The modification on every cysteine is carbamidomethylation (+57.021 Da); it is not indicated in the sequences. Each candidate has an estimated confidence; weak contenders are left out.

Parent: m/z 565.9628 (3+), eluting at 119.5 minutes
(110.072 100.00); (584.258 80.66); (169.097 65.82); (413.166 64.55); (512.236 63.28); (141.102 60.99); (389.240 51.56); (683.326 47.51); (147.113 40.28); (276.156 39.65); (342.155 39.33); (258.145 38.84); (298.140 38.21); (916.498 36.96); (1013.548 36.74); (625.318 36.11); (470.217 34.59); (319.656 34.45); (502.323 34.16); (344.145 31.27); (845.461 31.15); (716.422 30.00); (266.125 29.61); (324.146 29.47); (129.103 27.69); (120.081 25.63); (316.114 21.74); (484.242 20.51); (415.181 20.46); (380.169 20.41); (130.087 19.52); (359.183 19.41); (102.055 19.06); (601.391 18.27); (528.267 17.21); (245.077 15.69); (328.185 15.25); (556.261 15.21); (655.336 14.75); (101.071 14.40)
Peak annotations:
- Imm-H, 110.072
- b5, 584.258
- int(PA), 169.097
- int(PAED), 413.166
- int(PAEDV), 512.236
- int(PA-CO), 141.102
- y3, 389.240
- b6, 683.326
- y1, 147.113
- y2, 276.156
- b3, 342.155
- y2-H2O, 258.145
- int(PAE), 298.140
- y8, 916.498
- y9, 1013.548
- int(PAEDVI), 625.318
- b4, 470.217
- y4, 502.323
- int(EDV), 344.145
- y7, 845.461
- y6, 716.422
- int(HQ), 266.125
- b3-H2O, 324.146
- y1-H2O, 129.103
- Imm-F, 120.081
- int(AED), 316.114
- int(AEDV), 415.181
- int(HQN), 380.169
- y1-NH3, 130.087
- Imm-E, 102.055
- y5, 601.391
- int(ED), 245.077
- int(DVI), 328.185
- a5, 556.261
- Imm-Q, 101.071
Assignment: GFHQNVPAEDVIIEK
Confidence: confident
Modified residues: none | Precursor mass error: +2.2 ppm | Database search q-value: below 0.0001 | Protein: Peptidyl-prolyl cis-trans isomerase (L490_1506, A0ABR4RAL3) | Measured neutral mass: 1694.867 Da

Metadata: The origin of the sample is Bordetella bronchiseptica. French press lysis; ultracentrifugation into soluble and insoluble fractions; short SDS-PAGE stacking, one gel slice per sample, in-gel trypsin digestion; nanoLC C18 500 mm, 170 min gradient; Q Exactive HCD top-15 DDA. Sample conditions: material: cells; medium: Stainer-Scholte medium. Peptides were produced with trypsin as the protease. Instrument for these spectra: Q Exactive.